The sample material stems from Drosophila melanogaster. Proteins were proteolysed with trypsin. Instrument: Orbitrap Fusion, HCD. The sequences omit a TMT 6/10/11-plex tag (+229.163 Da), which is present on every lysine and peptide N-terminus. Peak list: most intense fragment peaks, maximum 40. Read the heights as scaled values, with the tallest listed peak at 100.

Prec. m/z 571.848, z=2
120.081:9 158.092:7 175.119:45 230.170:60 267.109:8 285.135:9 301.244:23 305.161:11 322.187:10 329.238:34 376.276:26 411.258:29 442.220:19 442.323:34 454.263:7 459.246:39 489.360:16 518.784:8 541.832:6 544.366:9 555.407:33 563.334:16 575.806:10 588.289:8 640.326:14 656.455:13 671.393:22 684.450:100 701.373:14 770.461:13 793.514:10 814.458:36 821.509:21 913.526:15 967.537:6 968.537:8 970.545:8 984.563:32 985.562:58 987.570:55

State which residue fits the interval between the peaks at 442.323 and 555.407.
For a gap of 113.084, the match is leucine or isoleucine (L/I), with residue mass 113.084.

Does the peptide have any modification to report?
No, nothing to report.

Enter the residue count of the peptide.
The peptide is 7 residues long.

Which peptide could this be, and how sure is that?
* VLLEHFR [0.99]

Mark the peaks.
{"120.081": "imm F", "158.092": "y_1-NH3", "175.119": "y_1", "230.170": "whole tag", "267.109": "int. EH", "285.135": "int. HF", "301.244": "a_1", "305.161": "y_2-NH3", "322.187": "y_2", "329.238": "b_1", "411.258": "b_5(2+)", "442.220": "y_3-NH3", "442.323": "b_2", "459.246": "y_3", "555.407": "b_3", "563.334": "prec-NH3(2+)", "588.289": "y_4", "656.455": "a_4", "684.450": "b_4", "701.373": "y_5", "793.514": "a_5", "814.458": "y_6", "821.509": "b_5"}